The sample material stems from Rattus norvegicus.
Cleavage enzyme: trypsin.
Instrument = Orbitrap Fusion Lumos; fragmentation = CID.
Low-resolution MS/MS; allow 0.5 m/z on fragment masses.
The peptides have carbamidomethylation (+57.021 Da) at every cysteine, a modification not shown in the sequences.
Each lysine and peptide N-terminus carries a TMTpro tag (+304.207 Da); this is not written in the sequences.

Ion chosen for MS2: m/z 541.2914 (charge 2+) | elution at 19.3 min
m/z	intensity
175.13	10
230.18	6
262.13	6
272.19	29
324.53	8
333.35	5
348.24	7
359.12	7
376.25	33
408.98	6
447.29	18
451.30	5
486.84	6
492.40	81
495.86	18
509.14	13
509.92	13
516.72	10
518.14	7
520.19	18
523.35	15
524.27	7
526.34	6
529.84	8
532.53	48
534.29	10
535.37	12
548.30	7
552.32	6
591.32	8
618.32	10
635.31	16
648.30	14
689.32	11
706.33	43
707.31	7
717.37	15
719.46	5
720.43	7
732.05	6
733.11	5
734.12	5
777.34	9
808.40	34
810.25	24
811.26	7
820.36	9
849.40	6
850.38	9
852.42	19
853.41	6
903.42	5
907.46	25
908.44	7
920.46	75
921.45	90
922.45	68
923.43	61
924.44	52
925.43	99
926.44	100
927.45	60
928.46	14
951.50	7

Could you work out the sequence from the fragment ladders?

The neutral mass is 1080.568 Da for the 2+ precursor at m/z 541.2914.

We read the y series from the C-terminus, starting from water plus a proton (19.018):
y1 175.13: +156.11 = R
y? 548.30: +373.17 = a stretch that the mass alone does not identify
y? 635.31: +87.01 = S
y? 706.33: +71.02 = A
Going from the last y ion to the whole peptide (MH+): 375.25 = A with the terminal +304.21

Series: b; read from: N-terminus; start: a proton (1.007):
b1 376.25: +375.24 = A with the terminal +304.21
b2 447.29: +71.04 = A
b3 534.29: +87.00 = S
b4 591.32: +57.03 = G
b5 648.30: +56.98 = G
b6 808.40: +160.10 = C(+57.02)
b7 907.46: +99.06 = V
Remainder from the last b ion to MH+ minus water: 156.10 = R

The peptide comes out as AASGGCVR, calculated mass 1080.567 Da.

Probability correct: 0.99
Peak assignments:
ion	m/z
y1	175.13
a1	348.24
b1	376.25
b2	447.29
prec-H2O++	532.53
b3	534.29
y5	548.30
b4	591.32
y6-NH3	618.32
y6	635.31
b5	648.30
y7-NH3	689.32
y7	706.33
y7 isotope	707.31
b6	808.40
b7	907.46
b7 isotope	908.44